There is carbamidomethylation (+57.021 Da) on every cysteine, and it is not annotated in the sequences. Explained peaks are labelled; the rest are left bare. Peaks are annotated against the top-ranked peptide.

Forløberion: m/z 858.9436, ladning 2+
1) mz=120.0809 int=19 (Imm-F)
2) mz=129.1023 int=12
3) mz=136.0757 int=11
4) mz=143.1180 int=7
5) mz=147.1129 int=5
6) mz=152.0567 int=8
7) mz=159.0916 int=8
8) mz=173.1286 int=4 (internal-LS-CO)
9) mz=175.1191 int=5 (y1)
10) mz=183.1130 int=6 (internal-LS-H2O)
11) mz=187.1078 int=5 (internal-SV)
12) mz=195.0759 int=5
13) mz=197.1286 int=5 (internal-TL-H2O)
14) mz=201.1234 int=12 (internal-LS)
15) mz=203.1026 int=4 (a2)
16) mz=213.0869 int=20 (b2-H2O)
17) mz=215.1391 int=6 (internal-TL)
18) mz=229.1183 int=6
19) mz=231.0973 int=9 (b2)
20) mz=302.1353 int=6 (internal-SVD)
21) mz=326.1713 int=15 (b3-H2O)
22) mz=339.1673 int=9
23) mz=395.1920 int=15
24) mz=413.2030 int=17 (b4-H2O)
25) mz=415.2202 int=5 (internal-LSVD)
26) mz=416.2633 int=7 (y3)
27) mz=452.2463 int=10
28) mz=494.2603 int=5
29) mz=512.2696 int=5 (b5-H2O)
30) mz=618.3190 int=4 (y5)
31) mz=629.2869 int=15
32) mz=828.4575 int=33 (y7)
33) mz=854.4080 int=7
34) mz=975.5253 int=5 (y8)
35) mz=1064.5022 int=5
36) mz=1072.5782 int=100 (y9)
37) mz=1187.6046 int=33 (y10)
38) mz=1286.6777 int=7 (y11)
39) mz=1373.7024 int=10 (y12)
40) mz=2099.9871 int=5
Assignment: ETLSVDPFPLSDQIR
Probability correct: 0.99
Mods: none
Monoisotopic mass: 1715.8730 Da
Matched intensity: 72%
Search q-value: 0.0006
Protein's organism: Mus musculus
Order taken from the database: E1-T2, P9-L10, S11-D12, Q13-I14

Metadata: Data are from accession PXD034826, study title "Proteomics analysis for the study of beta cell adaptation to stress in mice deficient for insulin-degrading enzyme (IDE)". Origin (species): Mus musculus. The study asks how deficiency of insulin-degrading enzyme (IDE) affects protein homeostasis and the unfolded protein response in pancreatic beta cells. Islets from three IDE knockout and three wild-type non-obese diabetic (NOD) mice were compared by label-free proteomics, each sample injected three times. Digestion of the proteins employed trypsin. The mass spectrometer used for acquisition was timsTOF. These are deconvoluted peaks, so an ion of higher charge, the precursor included, can appear at its 1+ m/z.